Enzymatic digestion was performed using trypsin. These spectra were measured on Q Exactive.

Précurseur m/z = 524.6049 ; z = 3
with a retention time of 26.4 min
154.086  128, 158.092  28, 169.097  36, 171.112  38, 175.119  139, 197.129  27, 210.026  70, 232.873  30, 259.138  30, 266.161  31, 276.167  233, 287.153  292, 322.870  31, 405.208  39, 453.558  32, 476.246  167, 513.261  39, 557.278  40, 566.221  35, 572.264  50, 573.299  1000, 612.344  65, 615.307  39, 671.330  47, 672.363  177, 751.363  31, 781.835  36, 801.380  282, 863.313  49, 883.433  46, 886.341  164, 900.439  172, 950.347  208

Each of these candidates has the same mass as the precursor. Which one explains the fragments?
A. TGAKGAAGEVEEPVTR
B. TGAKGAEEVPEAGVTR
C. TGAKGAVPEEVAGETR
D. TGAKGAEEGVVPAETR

(D)

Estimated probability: 0.99
Interpreted peaks: 573.299 -> y5; 287.153 -> y5++; 801.380 -> b9; 276.167 -> y2; 672.363 -> y6; 900.439 -> b10; 476.246 -> y4; 175.119 -> y1; 405.208 -> y3; 615.307 -> b7; 169.097 -> internal-PA; 259.138 -> y2-NH3; 158.092 -> y1-NH3; 197.129 -> internal-VP